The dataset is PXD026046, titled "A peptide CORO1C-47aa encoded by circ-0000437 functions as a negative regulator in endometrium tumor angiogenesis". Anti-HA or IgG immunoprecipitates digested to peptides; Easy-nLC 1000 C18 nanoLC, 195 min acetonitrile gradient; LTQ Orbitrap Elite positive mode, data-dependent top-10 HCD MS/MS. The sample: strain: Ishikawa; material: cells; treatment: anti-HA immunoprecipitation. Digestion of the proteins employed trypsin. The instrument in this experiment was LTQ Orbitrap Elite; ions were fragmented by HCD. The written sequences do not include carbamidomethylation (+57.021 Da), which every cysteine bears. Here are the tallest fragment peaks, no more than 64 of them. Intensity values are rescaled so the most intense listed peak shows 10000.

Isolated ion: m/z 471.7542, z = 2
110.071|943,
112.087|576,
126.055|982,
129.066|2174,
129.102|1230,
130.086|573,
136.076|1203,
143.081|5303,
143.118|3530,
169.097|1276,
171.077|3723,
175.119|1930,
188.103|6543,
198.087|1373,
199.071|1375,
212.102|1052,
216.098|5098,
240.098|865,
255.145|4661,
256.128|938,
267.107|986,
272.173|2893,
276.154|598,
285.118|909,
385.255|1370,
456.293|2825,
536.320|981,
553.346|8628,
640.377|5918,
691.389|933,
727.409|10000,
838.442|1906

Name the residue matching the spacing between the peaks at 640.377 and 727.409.
The difference is 87.032, which corresponds to serine (S), residue mass 87.032.

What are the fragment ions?
y1 at 175.12 | y2 at 272.17 | y3 at 385.26 | y4 at 456.29 | y5 at 553.35 | y6 at 640.38 | y7 at 727.41 | b2 at 216.10 | y2-NH3 at 255.15 | y5-NH3 at 536.32 | b2-H2O at 198.09 | b2-NH3 at 199.07 | b3-H2O at 285.12 | a2 at 188.10 | internal-PA at 169.10 | internal-SPA at 256.13 | imm R-NH3 at 112.09

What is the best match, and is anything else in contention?
1) NTSSPALPR (prob. 0.99)

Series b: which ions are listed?
b2.